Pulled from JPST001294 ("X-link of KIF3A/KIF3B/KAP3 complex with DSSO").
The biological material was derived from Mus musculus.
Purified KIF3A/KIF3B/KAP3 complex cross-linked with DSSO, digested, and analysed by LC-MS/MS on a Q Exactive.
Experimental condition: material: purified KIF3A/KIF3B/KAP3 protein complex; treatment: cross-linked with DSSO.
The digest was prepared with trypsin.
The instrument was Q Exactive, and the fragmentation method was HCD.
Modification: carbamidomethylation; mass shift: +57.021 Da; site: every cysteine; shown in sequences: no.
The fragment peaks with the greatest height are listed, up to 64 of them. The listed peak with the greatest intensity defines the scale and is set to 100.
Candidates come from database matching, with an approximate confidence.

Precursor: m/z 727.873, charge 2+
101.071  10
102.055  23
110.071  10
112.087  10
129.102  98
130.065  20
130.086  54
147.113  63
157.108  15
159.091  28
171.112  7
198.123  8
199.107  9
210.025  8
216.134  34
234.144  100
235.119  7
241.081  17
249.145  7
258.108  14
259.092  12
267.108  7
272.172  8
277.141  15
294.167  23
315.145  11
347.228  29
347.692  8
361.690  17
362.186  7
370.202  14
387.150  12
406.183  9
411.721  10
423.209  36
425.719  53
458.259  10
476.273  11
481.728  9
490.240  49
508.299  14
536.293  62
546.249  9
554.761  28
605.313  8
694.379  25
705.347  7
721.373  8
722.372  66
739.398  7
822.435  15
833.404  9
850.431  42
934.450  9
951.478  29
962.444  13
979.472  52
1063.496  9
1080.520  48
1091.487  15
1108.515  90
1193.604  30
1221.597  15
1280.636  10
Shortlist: {"RHELWQEELSK": "confident"}
PTMs: none
Calculated monoisotopic mass: 1453.7314 Da
Matched intensity: 89%
Bond coverage: 9 of 10
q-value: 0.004
Protein match: Kinesin-associated protein 3 (Kifap3, P70188)
Location: 233-243
Organism: Mus musculus
Observed mass: 1453.731 Da
Order taken from the database: R1-H2
Peak identities: imm Q (101.071); imm E (102.055); imm H (110.071); imm R-NH3 (112.087); y1-H2O (129.102); y1-NH3 (130.086); y1 (147.113); imm W (159.091); y2-H2O (216.134); y2 (234.144); int EE-H2O (241.081); int QE (258.108); int EE (259.092); int HE (267.108); b2-NH3 (277.141); b2 (294.167); int WQ (315.145); y3 (347.228); b5(2+) (361.690); int QEE (387.150); b3-NH3 (406.183); b3 (423.209); b6(2+) (425.719); y4-H2O (458.259); y4 (476.273); b7-NH3(2+) (481.728); b7(2+) (490.240); a4 (508.299); b4 (536.293); b8-NH3(2+) (546.249); b8(2+) (554.761); y5 (605.313); a5 (694.379); b5-NH3 (705.347); b5 (722.372); a6 (822.435); b6-NH3 (833.404); b6 (850.431); a7 (951.478); b7-NH3 (962.444); b7 (979.472); a8 (1080.520); b8-NH3 (1091.487); b8 (1108.515); a9 (1193.604); b9 (1221.597); y10-H2O (1280.636)